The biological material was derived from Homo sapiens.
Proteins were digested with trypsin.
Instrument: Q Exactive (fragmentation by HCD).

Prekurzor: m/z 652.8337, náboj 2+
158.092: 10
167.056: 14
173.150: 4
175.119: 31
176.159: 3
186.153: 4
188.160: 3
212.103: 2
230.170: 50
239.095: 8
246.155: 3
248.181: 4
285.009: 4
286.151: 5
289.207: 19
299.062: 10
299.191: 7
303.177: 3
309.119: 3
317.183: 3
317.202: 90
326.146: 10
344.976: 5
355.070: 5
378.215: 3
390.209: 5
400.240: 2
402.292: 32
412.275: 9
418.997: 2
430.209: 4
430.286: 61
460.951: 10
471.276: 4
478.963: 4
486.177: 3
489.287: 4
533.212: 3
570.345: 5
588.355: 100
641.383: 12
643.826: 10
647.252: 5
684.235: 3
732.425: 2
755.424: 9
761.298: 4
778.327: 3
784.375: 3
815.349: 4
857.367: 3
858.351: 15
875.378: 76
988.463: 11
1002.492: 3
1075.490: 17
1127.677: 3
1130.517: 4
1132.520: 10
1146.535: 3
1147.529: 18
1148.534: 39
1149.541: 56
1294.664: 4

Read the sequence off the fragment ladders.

The neutral mass calculated from the precursor m/z 652.8337 and charge 2+ is 1303.653 Da.

y ions read from the C-terminal end; the starting point is water plus a proton (19.018):
y1 175.119: +156.101 = R
y2 246.155: +71.036 = A
y3 303.177: +57.022 = G
y4 390.209: +87.032 = S
y(n) 778.327: +388.118 = residues left unassigned
y(n) 875.378: +97.051 = P
y(n) 988.463: +113.085 = L/I
Going from the last y ion to the whole peptide (MH+): 316.20 = S with the terminal +229.16

For the b series, read from the N-terminus and start from a proton (1.007):
b1 317.202: +316.195 = S with the terminal +229.16
b2 430.286: +113.084 = L/I
b4 641.383: +211.097 = a gap consistent with N + P
b5 755.424: +114.041 = N
b7 1002.492: +247.068 = a gap consistent with C(+57.02) + S
From the end of the b ladder to the whole peptide (MH+, less water): 284.16 = a gap consistent with Q + R

Joining the ladders at b 641.383 and y 778.327: 114.04 = N
Joining the ladders at b 755.424 and y 390.209: 160.03 = C(+57.02)

The peptide assignment is (+229.16)-SIPNNC(+57.02)SGAR, for which the calculated mass is 1303.651 Da. Caveat: nothing in these steps tells L from I.

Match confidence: 0.99
Fragment assignments:
  158.092 y1-NH3
  175.119 y1
  212.103 int PN
  230.170 tag ion
  246.155 y2
  286.151 y3-NH3
  289.207 a1
  303.177 y3
  317.202 b1
  326.146 int PNN
  390.209 y4
  402.292 a2
  412.275 b2-H2O
  430.286 b2
  486.177 int PNNC(+57.02)
  533.212 y5-NH3
  641.383 b4
  643.826 parent-H2O^2
  647.252 y6-NH3
  755.424 b5
  761.298 y7-NH3
  778.327 y7
  857.367 y8-H2O
  858.351 y8-NH3
  875.378 y8
  988.463 y9
  1002.492 b7